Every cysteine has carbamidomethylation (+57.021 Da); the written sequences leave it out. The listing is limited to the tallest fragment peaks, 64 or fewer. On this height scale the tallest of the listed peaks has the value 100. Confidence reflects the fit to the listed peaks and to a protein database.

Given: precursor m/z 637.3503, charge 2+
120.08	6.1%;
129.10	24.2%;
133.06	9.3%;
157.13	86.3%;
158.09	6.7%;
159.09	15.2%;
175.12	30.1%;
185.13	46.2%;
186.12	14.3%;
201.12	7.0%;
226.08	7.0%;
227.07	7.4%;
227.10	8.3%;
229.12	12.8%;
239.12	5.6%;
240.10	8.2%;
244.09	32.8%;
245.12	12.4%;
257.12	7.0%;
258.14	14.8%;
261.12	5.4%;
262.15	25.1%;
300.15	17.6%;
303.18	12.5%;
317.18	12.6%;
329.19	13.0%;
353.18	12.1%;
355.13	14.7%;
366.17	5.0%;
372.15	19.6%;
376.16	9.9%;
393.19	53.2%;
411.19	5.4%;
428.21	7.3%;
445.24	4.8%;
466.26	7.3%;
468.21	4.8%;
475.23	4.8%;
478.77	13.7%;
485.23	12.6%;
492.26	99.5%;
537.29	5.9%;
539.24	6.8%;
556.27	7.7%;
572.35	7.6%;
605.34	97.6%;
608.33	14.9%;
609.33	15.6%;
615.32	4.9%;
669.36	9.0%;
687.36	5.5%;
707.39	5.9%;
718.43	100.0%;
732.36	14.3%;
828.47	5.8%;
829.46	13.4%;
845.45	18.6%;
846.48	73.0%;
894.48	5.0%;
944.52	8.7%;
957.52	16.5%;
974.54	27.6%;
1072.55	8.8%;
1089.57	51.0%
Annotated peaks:
- y1, 175.12
- y2, 262.15
- y3, 393.19
- y4, 492.26
- y5, 605.34
- y5^2, 303.18
- y6, 718.43
- y7, 846.48
- y8, 974.54
- y9, 1089.57
- b2, 185.13
- b3, 300.15
- b5, 556.27
- b6, 669.36
- y1-17, 158.09
- y2-17, 245.12
- y3-17, 376.16
- y4-17, 475.23
- y7-18, 828.47
- y7-17, 829.46
- y8-17, 957.52
- y8-18^2, 478.77
- y9-17, 1072.55
- b4-17, 411.19
- a2, 157.13
- int(LD-28), 201.12
- int(LD), 229.12
- int(DQ), 244.09
- int(QQ), 257.12
- int(DQQ), 372.15
- int(LDQQ), 485.23
Ranked matches:
  ALDQQLIVMSR (0.99)
Formula: C54H96N16O17S; Calculated mass: 1272.6860 Da; Precursor error: +0.0 ppm; Bond coverage: 9 of 10; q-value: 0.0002; Source protein: Glutamate synthase [NADPH] large chain (gltB, P96218); Position in protein: 1247-1257; Protein's organism: Mycobacterium tuberculosis

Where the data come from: The sample was obtained from Mycobacterium tuberculosis TBR27. Membrane domains of Mycobacterium tuberculosis were separated by sucrose density gradient into the inner membrane domain (IMD) and the conventional plasma membrane-cell wall fraction (PM-CW). Proteomes were compared in biological triplicates. A separate IP experiment used PyrD-HA to purify IMD vesicles, with wild-type as negative control. Experimental condition: material: inner membrane domain fraction; medium: Middlebrook 7H9 with OADC. The sample was digested using trypsin. The instrument used was Q Exactive.